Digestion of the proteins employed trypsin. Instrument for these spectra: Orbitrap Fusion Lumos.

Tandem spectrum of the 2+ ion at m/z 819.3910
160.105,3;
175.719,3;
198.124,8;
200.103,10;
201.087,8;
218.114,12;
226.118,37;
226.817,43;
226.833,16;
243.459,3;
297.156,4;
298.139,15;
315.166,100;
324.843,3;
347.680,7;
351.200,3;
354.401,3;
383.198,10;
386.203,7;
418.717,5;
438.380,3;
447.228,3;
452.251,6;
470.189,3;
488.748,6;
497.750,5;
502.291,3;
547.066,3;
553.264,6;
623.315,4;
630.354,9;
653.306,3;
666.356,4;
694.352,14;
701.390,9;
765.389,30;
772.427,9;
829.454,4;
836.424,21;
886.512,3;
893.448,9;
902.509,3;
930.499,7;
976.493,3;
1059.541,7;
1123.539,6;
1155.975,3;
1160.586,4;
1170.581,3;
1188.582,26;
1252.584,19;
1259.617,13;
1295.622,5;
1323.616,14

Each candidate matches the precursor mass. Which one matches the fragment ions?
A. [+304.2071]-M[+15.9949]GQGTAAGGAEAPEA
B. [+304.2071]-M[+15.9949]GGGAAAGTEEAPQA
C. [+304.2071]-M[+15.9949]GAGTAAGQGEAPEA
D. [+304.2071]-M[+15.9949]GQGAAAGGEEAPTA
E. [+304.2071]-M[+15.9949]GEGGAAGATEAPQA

Answer: B

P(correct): 99%
Marked peaks:
315.166 → y3+
226.118 → internal PQ
765.389 → b6+
1188.582 → b11-CH4SO+
836.424 → b7+
1252.584 → b11+
298.139 → y3-NH3+
1323.616 → b12+
694.352 → b5+
1259.617 → b12-CH4SO+
218.114 → y2+
200.103 → y2-H2O+
772.427 → b7-CH4SO+
893.448 → b8+
701.390 → b6-CH4SO+
630.354 → b5-CH4SO+
201.087 → y2-NH3+
198.124 → internal PQ-CO
386.203 → y4+
1059.541 → b10-CH4SO+
930.499 → b9-CH4SO+
452.251 → b1+
1123.539 → b10+
1295.622 → a12+
829.454 → b8-CH4SO+
623.315 → b4+
666.356 → a5+
297.156 → y3-H2O+
502.291 → b3-CH4SO+
976.493 → b9-H2O+